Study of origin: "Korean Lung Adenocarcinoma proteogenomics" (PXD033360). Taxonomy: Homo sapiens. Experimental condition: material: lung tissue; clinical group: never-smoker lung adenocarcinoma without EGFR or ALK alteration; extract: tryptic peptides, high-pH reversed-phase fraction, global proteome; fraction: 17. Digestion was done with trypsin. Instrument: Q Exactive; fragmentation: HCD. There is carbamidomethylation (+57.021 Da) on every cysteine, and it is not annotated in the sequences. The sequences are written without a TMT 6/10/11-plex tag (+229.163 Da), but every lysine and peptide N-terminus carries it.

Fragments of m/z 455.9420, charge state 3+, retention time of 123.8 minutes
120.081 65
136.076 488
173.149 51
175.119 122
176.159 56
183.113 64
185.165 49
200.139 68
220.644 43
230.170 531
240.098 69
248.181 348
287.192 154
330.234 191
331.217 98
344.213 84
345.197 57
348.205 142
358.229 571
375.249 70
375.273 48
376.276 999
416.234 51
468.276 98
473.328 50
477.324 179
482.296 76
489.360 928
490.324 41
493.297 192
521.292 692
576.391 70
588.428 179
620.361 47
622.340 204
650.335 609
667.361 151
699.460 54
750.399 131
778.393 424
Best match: GAYEQVIK, 0.99
Modifications: only the fixed ones | Elemental formula: C57[13C]8H106N12[15N]2O17 | Theoretical neutral mass: 1364.8069 Da | Error: -2.0 ppm | Intensity explained: 74% | Backbone bonds with an ion: 7 of 7 | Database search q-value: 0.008 | Species: Homo sapiens | Precursor neutral mass: 1364.804 Da
Peak labels: imm Y = 136.076 | cleaved tag = 230.170 | b1+ = 287.192 | a2+ = 330.234 | b2+ = 358.229 | y1+ = 376.276 | y2+ = 489.360 | a3+ = 493.297 | b3+ = 521.292 | y3+ = 588.428 | a4+ = 622.340 | b4+ = 650.335 | y4-NH3+ = 699.460 | a5+ = 750.399 | b5+ = 778.393